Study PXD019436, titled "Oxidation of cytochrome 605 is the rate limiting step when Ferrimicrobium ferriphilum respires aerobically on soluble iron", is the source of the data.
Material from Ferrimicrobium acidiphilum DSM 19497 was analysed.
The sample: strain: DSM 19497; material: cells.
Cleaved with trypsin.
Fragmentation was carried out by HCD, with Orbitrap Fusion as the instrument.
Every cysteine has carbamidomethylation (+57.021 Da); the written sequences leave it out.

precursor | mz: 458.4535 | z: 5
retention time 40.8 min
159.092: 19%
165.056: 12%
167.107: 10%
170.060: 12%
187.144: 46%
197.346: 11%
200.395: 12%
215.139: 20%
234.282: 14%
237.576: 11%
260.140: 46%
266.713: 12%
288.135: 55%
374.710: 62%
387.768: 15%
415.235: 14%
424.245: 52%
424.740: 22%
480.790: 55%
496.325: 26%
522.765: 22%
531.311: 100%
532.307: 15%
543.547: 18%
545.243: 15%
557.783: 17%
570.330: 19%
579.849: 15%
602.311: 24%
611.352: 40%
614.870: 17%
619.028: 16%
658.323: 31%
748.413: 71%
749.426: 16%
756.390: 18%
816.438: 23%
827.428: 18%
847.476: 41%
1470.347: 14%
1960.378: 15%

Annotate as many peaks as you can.
496.325 [y4+], 611.352 [y5+], 748.413 [y6+], 374.710 [y6++], 847.476 [y7+], 424.245 [y7++], 480.790 [y8++], 531.311 [y9++], 288.135 [b2+], 545.243 [b4+], 658.323 [b5+], 557.783 [b9++], 415.235 [y7-H2O++], 260.140 [a2+], 187.144 [int(LT-CO)], 215.139 [int(LT)], 159.092 [W immonium]

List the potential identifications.
TWEQLKQEALTLVHDHLVK
P(correct): 0.99

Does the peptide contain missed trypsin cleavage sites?
Missed cleavage count: 1; located after K6.

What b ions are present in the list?
b2, b4, b5 and b9.